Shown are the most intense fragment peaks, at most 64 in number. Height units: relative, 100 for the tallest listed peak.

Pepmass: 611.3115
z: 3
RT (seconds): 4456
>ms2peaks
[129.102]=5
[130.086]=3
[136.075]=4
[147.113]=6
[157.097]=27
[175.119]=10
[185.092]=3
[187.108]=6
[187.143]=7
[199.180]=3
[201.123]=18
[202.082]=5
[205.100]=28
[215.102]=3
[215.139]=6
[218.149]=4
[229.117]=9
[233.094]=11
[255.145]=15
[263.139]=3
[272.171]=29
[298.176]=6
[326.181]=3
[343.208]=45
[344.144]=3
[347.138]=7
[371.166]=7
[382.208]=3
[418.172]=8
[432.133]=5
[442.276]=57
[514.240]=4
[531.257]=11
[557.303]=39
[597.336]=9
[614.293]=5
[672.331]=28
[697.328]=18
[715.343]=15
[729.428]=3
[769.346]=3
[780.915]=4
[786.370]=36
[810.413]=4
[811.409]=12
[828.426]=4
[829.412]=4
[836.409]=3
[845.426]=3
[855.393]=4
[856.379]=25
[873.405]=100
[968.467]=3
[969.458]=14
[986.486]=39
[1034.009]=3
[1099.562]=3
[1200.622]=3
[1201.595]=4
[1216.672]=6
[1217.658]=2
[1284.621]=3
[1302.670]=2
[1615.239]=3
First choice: TMNALTTLLSNDDVAPR (99%)
Mods: none; Calculated mass: 1830.9146 Da; Cleavages seen: 15 of 16; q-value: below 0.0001; Source protein: ABC transporter domain-containing protein (SMACR_09589, A0A8S8ZD37); Species: Sordaria macrospora; Residues the ladder does not order: T1-M2
Peaks accounted for: 873.405 is y8; 442.276 is y4; 343.208 is y3; 986.486 is y9; 557.303 is y5; 786.370 is y7; 272.171 is y2; 672.331 is y6; 205.100 is a2; 856.379 is y8-NH3; 201.123 is internal LS; 255.145 is y2-NH3; 715.343 is b7-H2O; 969.458 is y9-NH3; 531.257 is b5; 233.094 is b2; 175.119 is y1; 418.172 is b4; 347.138 is b3; 187.143 is internal LT-CO; 215.139 is internal LT; 187.108 is internal DV-CO; 614.293 is b6-H2O; 432.133 is internal SNDD; 202.082 is internal SN; 855.393 is y8-H2O; 829.412 is b8-NH3; 828.426 is b8-H2O; 968.467 is y9-H2O; 769.346 is y7-NH3; 215.102 is internal DV; 326.181 is y3-NH3; 1099.562 is y10; 1200.622 is y11

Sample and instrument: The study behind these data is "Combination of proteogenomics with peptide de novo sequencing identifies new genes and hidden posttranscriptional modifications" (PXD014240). The sample was obtained from Sordaria macrospora. The sample: strain: R19027 (wild type); genotype: wild type; genome: PRJNA391581; material: mycelium; time: 7 days; medium: BMM liquid medium; method: trypsin digestion, pH 8. Peptides were produced with trypsin as the protease.